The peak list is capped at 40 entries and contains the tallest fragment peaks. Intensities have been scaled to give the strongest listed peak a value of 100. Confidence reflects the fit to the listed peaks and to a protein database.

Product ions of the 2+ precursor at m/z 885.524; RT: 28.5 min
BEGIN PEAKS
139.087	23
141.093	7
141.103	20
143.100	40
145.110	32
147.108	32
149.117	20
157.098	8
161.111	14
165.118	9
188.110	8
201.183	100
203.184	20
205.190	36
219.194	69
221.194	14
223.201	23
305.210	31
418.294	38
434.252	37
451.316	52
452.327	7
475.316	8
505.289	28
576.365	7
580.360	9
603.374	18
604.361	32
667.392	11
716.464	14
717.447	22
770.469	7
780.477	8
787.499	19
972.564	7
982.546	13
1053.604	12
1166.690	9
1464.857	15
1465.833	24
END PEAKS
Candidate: (+304.21)-EAVLTTALSEK(+304.21) (prob. 0.99)
Modified residues: an iTRAQ 8-plex tag on the N-terminus and an iTRAQ 8-plex tag on K11
Formula: C64[13C]14H136N18[15N]2O25
Calculated monoisotopic mass: 1769.0396 Da
Bonds covered: 8 of 10
Source protein: Lamin B1 (A0A3Q1GBL5)
Residues: 145-155
Organism: Acanthochromis polyacanthus
Order taken from the database: T5-A7
Fragment matches: [(451.316, "y(1)"), (580.360, "y(2)"), (667.392, "y(3)"), (780.477, "y(4)"), (1053.604, "y(7)"), (1166.690, "y(8)"), (434.252, "b(1)"), (505.289, "b(2)"), (604.361, "b(3)"), (717.447, "b(4)"), (972.564, "b(7)-H2O"), (576.365, "a(3)"), (305.210, "cleaved tag")]
Probable co-eluting peptide: (+304.21)-IGQLAPDFTAK(+304.21) [z=2] - b(2) 475.316, b(3) 603.374, b(4) 716.464, y(4) 770.469, b(5) 787.499, y(6) 982.546

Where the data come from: In terms of species, the sample is from Acanthochromis polyacanthus. The protein sample was treated with trypsin for digestion. Analysis was carried out on Q Exactive HF.